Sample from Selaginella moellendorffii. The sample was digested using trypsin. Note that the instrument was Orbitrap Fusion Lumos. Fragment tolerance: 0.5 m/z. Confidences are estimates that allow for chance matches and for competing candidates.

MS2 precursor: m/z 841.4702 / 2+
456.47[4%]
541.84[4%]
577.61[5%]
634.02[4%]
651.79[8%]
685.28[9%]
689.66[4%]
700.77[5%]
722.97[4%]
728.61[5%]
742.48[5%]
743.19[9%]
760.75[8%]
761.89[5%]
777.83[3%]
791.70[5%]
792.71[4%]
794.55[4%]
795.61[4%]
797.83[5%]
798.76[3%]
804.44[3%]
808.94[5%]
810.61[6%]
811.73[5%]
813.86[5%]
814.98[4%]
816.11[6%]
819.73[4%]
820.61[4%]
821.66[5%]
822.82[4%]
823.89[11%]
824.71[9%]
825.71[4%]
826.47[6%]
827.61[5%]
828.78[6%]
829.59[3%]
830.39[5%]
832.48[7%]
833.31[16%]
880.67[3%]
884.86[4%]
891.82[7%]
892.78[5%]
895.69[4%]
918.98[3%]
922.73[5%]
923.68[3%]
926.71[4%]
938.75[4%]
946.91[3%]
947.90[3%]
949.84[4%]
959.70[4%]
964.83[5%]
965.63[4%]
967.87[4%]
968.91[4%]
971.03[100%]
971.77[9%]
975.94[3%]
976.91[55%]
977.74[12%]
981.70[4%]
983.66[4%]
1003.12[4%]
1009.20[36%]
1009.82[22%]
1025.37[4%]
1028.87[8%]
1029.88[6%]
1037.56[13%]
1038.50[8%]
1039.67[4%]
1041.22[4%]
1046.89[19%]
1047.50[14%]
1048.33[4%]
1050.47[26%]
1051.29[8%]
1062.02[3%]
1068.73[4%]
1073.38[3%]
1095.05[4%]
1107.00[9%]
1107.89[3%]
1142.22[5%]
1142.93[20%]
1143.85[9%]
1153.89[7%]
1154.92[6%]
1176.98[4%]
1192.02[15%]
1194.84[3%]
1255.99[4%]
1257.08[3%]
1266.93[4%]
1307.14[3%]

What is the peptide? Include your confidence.
VVDLLNHMATVLAASK
Confidence: 0.99
Alternatives: -

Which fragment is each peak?
1142.93: y11+ | 1143.85: y11+ isotope | 685.28: y13++ | 1028.87: y10+ | 760.75: y8+ | 891.82: y9+ | 1029.88: y10+ isotope | 892.78: y9+ isotope | 922.73: b8+ | 761.89: y8+ isotope | 791.70: b7+ | 1255.99: y12+ | 689.66: y7+ | 923.68: b8+ isotope | 1257.08: y12+ isotope

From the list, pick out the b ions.
b7 and b8.